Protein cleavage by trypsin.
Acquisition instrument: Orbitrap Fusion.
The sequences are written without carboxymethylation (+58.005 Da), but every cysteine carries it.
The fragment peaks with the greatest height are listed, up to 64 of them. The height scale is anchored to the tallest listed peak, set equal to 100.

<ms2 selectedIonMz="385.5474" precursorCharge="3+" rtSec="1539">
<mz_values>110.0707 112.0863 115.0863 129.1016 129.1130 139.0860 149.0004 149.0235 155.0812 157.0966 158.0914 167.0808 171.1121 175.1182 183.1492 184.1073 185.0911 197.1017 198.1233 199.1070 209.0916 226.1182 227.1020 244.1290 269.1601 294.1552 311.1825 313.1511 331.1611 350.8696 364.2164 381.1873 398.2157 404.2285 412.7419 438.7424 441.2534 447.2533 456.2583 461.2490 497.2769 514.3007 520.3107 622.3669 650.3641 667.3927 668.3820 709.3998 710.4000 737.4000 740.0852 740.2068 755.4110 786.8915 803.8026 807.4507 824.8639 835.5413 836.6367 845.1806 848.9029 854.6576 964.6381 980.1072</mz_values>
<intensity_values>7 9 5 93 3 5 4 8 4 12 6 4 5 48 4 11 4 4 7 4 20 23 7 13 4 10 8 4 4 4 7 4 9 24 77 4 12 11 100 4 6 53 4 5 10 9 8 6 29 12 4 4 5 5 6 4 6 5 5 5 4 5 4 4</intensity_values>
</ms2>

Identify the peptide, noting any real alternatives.
DKSPGRPLER 99%

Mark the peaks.
imm R-NH3: 112.0863
imm R: 129.1130
int PG: 155.0812
int SP-CO: 157.0966
y1-NH3: 158.0914
int SP-H2O: 167.0808
y1: 175.1182
int SP: 185.0911
b2-H2O: 226.1182
b2-NH3: 227.1020
b2: 244.1290
int PGR: 311.1825
b3-H2O: 313.1511
b3: 331.1611
y6^2+: 364.2164
int SPGR: 398.2157
y7-NH3^2+: 404.2285
y7^2+: 412.7419
y8-H2O^2+: 447.2533
y8^2+: 456.2583
y4-NH3: 497.2769
y4: 514.3007
y9^2+: 520.3107
int PGRPLE: 650.3641
y6-H2O: 709.3998
y6-NH3: 710.4000
y7-NH3: 807.4507